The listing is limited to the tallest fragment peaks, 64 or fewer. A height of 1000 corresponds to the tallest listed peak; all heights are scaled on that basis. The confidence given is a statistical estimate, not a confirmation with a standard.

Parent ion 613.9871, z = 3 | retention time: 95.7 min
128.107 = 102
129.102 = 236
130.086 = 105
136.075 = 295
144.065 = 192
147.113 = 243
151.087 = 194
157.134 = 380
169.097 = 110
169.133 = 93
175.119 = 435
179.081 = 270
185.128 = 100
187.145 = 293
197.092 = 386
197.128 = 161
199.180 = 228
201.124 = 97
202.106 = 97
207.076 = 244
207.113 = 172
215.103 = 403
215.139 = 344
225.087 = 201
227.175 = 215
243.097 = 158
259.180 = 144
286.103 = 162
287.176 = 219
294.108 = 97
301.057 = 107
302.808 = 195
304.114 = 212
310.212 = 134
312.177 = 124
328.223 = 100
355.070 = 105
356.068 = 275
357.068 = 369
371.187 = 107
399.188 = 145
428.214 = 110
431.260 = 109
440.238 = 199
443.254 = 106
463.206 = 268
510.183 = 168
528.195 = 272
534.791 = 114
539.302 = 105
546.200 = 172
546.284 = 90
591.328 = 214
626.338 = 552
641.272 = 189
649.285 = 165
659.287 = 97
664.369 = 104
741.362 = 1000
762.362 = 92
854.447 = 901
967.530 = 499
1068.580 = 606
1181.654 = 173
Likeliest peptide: [Acetyl]-EASDTLLTLLDSVQHR (more likely than not, 80%); or something unlisted (less likely, 20%)
Observed mass: 1838.939 Da
Ion assignments:
128.107 = 102 ?
129.102 = 236 ?
130.086 = 105 ?
136.075 = 295 ?
144.065 = 192 a1
147.113 = 243 ?
151.087 = 194 ?
157.134 = 380 ?
169.097 = 110 ?
169.133 = 93 ?
175.119 = 435 y1
179.081 = 270 ?
185.128 = 100 ?
187.145 = 293 int. TL-CO
197.092 = 386 ?
197.128 = 161 int. TL-H2O
199.180 = 228 int. LL-CO
201.124 = 97 ?
202.106 = 97 ?
207.076 = 244 ?
207.113 = 172 ?
215.103 = 403 a2
215.139 = 344 int. TL
225.087 = 201 b2-H2O
227.175 = 215 int. LL
243.097 = 158 b2
259.180 = 144 ?
286.103 = 162 int. SDT-H2O
287.176 = 219 ?
294.108 = 97 ?
301.057 = 107 ?
302.808 = 195 ?
304.114 = 212 int. SDT
310.212 = 134 int. TLL-H2O
312.177 = 124 y2
328.223 = 100 int. TLL
355.070 = 105 ?
356.068 = 275 ?
357.068 = 369 ?
371.187 = 107 y6(2+)
399.188 = 145 ?
428.214 = 110 ?
431.260 = 109 ?
440.238 = 199 y3
443.254 = 106 ?
463.206 = 268 ?
510.183 = 168 ?
528.195 = 272 b5-H2O
534.791 = 114 y9(2+)
539.302 = 105 y4
546.200 = 172 b5
546.284 = 90 ?
591.328 = 214 y10(2+)
626.338 = 552 y5
641.272 = 189 b6-H2O
649.285 = 165 ?
659.287 = 97 b6
664.369 = 104 ?
741.362 = 1000 y6
762.362 = 92 ?
854.447 = 901 y7
967.530 = 499 y8
1068.580 = 606 y9
1181.654 = 173 y10

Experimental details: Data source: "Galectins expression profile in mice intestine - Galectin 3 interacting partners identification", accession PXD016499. This sample is of Mus musculus origin. The sample: strain: C57BL/6; material: jejunum enterocytes. For digestion, trypsin was used. Peptide fragmentation: HCD.